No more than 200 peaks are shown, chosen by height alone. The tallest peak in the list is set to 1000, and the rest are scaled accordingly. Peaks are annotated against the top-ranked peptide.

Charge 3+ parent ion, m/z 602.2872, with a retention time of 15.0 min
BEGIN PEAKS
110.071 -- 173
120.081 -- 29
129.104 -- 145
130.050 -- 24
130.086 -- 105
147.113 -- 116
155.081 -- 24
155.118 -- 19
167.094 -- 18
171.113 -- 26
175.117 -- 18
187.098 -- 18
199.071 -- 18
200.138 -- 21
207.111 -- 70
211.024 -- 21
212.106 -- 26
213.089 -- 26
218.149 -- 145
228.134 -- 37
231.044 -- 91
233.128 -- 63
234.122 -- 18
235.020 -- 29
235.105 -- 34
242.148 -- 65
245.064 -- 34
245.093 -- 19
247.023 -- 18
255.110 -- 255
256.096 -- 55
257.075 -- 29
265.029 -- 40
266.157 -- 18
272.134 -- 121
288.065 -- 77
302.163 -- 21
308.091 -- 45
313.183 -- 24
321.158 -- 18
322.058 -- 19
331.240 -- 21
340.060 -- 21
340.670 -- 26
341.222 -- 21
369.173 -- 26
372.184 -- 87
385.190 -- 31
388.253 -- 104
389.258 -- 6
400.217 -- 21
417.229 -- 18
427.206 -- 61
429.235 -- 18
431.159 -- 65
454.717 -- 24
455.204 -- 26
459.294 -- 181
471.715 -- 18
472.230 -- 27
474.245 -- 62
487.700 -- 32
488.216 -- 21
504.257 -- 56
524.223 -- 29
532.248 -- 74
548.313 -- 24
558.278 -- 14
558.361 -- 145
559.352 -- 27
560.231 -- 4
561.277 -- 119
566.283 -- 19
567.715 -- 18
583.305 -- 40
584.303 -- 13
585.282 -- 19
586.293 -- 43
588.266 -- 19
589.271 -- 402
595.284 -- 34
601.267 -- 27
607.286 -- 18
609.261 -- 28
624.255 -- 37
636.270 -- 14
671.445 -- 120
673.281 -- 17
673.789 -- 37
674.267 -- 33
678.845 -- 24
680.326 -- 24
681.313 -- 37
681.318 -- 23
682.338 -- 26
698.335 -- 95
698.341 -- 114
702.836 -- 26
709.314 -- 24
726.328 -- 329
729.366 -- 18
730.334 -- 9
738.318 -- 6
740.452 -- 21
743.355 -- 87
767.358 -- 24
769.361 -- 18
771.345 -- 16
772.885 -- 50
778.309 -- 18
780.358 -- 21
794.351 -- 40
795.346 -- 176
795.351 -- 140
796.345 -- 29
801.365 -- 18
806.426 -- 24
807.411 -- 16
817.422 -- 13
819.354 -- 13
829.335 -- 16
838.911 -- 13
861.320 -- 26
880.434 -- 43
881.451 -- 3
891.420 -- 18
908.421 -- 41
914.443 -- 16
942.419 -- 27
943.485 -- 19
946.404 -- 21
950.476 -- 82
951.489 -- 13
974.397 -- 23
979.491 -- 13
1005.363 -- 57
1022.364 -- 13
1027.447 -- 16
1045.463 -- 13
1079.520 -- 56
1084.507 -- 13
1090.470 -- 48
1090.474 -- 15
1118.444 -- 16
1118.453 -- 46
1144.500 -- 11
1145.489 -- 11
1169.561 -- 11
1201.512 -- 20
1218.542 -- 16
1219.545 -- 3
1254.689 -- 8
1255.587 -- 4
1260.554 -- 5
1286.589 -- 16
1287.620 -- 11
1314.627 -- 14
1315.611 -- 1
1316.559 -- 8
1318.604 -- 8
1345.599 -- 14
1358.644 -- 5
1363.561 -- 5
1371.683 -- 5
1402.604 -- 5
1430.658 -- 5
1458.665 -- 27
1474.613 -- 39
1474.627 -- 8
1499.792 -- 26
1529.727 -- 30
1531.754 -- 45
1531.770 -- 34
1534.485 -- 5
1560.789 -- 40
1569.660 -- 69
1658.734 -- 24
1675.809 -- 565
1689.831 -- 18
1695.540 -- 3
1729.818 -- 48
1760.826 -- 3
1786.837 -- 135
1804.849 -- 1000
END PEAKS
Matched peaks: {"147.113": "y1 +K", "218.149": "y2 +A", "388.253": "y4 +GL", "459.294": "y5 +A", "558.361": "y6 +V", "671.445": "y7 +L", "1079.520": "y8 +C(gsh)", "767.358": "y12^2", "1689.831": "y13 +R", "272.134": "b2 +DR", "532.248": "b4 +PY", "589.271": "b5 +G", "726.328": "b6 +H", "567.715": "b7^2 +C(gsh)", "624.255": "b8^2 +L", "673.789": "b9^2 +V", "1474.613": "b11 +AG", "794.351": "b12^2 +L", "1658.734": "b13 +A", "130.086": "y1-NH3", "200.138": "y2-H2O", "255.110": "b2-NH3", "504.257": "a4", "561.277": "a5", "698.335": "a6", "1804.849": "prec", "228.134": "internal VAG", "242.148": "internal AGL", "313.183": "internal AGLA", "455.204": "internal PYGH", "474.245": "internal RPYG", "110.071": "imm. H", "389.258": "y4+i"}
What it could be:
1) DRPYGHC(gsh)LVAGLAK: 90%
Modified residues: glutathionylation on C7
Calculated mass: 1803.8396 Da
Error: +0.1 ppm
Share of listed intensity explained: 45%
Cleavages seen: 12 of 13
Observed mass: 1803.840 Da

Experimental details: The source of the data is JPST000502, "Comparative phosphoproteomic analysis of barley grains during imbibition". Experimental condition: organism: Hordeum vulgare; strain: Golden Promise; material: embryo; extract: phosphopeptide enrichment (HAMMOC, titania). Peptides were generated by digestion with trypsin. Source instrument: TripleTOF 5600.